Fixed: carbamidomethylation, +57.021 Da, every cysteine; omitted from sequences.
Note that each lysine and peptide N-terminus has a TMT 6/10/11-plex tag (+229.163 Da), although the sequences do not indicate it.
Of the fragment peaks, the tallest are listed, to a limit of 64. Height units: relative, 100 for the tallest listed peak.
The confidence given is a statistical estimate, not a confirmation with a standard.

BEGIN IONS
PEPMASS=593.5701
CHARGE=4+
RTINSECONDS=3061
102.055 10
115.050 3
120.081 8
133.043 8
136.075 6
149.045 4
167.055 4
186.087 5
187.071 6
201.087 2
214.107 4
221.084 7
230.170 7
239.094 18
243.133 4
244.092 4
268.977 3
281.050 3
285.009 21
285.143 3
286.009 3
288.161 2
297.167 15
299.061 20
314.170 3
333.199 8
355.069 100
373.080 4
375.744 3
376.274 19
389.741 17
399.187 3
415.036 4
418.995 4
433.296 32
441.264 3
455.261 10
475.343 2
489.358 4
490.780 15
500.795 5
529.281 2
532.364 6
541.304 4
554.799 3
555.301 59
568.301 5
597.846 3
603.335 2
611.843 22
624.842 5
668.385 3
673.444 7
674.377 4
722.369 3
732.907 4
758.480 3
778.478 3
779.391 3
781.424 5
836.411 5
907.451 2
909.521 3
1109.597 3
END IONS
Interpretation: AHLNLMAELLEAGGECGK, 99%
Elemental formula: C96[13C]8H173N25[15N]2O31S2 | Calculated monoisotopic mass: 2370.2441 Da | Intensity explained: 50% | Cleavages seen: 14 of 17 | Neutral mass: 2370.251 Da
Peaks accounted for: 376.274 (y1), 433.296 (y2), 297.167 (y3^2), 722.369 (y4), 779.391 (y5), 836.411 (y6), 907.451 (y7), 333.199 (b4^2), 778.478 (b5), 389.741 (b5^2), 909.521 (b6), 455.261 (b6^2), 490.780 (b7^2), 1109.597 (b8), 555.301 (b8^2), 611.843 (b9^2), 668.385 (b10^2), 732.907 (b11^2), 603.335 (b9-NH3^2), 115.050 (int GG), 186.087 (int AGG), 187.071 (int GE), 201.087 (int AE), 243.133 (int EL), 244.092 (int GGE), 314.170 (int AEL), 102.055 (imm. E), 133.043 (imm. C(cam)), 230.170 (intact tag)

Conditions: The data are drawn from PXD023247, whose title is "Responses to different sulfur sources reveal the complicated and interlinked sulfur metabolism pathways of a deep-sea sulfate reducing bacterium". Source organism: Oceanidesulfovibrio marinus. Protease for the digest: trypsin. Instrument: Q Exactive Plus (fragmentation by HCD).